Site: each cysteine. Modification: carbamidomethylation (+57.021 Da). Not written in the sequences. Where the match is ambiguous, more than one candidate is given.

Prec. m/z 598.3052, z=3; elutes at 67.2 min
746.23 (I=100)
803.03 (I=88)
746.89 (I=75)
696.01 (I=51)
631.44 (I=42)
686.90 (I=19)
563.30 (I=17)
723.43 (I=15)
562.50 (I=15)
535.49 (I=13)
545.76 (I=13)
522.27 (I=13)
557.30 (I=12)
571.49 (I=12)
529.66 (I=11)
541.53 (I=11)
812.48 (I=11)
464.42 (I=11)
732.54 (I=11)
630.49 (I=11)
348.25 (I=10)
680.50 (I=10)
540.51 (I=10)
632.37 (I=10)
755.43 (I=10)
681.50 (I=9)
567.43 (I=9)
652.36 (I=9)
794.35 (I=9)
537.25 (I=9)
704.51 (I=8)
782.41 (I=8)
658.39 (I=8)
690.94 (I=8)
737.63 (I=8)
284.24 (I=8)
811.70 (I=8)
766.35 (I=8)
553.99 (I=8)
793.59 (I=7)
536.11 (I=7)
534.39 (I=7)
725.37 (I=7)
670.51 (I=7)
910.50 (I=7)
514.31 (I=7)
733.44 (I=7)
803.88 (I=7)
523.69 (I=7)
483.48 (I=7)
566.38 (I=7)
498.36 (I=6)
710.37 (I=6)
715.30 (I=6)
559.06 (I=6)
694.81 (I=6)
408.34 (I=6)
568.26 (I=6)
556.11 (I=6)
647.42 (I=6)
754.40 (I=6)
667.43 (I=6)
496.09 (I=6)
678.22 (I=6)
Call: STITEIK[+8.0142]ECADEPVGK[+8.0142] 99%
Elemental formula: C62[13C]12H125N15[15N]4O29S
Theoretical neutral mass: 1791.8895 Da
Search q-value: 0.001
Protein match: Golgi apparatus protein 1 (GLG1, Q92896)
Measured neutral mass: 1791.894 Da
Stretches of unproven order: S1-T2, I6-E8, P13-K16
Peak identities:
408.34	y4
537.25	y5
652.36	y6
723.43	y7
631.44	y11(2+)
696.01	y12(2+)
464.42	y12(3+)
746.23	y13(2+)
803.03	y14(2+)
910.50	b8
571.49	b10(2+)
284.24	b3-H2O
514.31	b5-H2O
562.50	b10-H2O(2+)
782.41	b14-H2O(2+)

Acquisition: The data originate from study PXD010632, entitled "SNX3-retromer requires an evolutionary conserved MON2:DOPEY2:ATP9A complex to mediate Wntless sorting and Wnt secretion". Sample organism: Homo sapiens. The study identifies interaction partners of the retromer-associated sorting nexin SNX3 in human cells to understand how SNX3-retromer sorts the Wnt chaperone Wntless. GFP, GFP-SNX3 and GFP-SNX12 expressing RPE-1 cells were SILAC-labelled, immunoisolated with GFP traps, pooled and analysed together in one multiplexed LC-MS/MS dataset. Recorded for this sample: strain: RPE-1; material: cell lysate; extract: GFP nanotrap immunoprecipitation; silac channels: GFP (light), GFP-SNX3 (medium), GFP-SNX12 (heavy). The peptides come from proteins digested with trypsin. Recorded with CID fragmentation (instrument: LTQ Orbitrap Velos). Fragment tolerance: 0.5 m/z.